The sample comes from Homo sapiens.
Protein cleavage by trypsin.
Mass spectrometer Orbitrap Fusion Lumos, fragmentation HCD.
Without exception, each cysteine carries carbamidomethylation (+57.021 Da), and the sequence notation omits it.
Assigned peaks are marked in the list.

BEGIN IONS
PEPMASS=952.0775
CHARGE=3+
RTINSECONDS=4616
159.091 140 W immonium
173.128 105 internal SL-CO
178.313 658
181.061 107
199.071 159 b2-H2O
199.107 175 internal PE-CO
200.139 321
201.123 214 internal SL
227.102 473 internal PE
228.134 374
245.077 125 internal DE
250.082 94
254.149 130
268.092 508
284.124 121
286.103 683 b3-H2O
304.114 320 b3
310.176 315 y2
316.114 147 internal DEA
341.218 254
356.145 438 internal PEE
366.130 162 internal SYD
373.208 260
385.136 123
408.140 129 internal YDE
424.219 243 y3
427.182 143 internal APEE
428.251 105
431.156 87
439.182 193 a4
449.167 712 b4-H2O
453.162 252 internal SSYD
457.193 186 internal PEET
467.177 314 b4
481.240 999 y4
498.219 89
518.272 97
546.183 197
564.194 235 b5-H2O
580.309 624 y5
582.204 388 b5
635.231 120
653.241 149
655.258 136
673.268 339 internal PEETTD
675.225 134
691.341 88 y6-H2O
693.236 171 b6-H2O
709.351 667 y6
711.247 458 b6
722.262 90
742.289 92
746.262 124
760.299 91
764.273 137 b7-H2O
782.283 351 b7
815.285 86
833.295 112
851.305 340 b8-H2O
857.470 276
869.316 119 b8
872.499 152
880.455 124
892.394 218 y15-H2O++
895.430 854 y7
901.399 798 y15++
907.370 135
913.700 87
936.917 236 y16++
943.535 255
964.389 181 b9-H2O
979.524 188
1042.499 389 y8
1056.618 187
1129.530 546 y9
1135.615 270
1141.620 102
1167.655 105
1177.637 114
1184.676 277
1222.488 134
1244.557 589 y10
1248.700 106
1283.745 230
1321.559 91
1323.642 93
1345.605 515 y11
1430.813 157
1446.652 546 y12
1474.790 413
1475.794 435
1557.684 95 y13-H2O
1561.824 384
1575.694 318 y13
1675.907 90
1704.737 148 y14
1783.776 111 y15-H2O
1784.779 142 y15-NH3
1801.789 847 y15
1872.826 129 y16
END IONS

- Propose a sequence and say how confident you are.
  {"(+42.01)-SSSYDEASLAPEETTDSFWEVGNYK": "99%"}

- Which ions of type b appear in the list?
  b3, b4, b5, b6, b7 and b8.